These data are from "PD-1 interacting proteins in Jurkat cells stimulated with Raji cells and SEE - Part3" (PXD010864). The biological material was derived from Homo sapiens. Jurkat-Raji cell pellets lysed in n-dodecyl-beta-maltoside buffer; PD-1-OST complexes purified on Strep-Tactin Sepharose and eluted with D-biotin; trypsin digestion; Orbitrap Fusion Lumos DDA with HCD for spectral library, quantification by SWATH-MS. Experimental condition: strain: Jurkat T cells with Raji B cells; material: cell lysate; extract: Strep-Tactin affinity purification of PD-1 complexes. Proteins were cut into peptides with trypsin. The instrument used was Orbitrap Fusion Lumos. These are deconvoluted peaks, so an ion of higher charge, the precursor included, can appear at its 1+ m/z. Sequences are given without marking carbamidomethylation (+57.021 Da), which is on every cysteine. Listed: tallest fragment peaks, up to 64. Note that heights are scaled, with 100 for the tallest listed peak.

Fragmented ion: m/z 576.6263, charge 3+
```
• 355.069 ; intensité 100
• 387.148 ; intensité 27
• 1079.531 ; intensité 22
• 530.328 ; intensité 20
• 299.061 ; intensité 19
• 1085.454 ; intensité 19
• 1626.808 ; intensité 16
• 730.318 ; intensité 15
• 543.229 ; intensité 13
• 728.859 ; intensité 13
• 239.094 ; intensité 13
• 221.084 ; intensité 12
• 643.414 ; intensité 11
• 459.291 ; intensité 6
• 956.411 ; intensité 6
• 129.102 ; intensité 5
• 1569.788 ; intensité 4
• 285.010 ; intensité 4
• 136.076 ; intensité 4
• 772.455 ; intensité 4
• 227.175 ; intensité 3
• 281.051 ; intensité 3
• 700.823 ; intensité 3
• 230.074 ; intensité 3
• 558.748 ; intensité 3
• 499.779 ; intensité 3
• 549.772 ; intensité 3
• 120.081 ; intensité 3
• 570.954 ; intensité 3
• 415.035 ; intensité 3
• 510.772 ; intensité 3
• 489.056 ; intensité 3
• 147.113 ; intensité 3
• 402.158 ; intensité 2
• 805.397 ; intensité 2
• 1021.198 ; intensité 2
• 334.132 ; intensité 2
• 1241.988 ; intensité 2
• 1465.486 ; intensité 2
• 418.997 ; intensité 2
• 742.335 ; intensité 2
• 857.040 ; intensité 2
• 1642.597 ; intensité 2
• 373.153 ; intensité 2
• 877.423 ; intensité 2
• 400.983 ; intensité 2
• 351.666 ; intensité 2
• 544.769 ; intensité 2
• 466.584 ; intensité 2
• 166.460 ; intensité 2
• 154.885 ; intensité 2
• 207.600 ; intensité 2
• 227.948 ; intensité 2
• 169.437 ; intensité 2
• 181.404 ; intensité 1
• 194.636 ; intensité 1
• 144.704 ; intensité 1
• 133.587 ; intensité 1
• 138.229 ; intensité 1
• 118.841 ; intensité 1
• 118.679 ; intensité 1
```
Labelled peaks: 147.11 is y1, 459.29 is y4, 530.33 is y5, 643.41 is y6, 772.46 is y7, 510.77 is y9^2, 728.86 is y12^2, 1569.79 is y13, 1626.81 is y14, 805.40 is b7, 956.41 is b8, 1085.45 is b9, 129.10 is y1-H2O, 570.95 is parent-NH3^3, 136.08 is imm(Y)
Call: TGLCYLPEELAALQK with a sodium ion in place of a proton (+21.982 Da); the site is not settled, probability 0.90
From protein: Protein flightless-1 homolog (FLII, Q13045)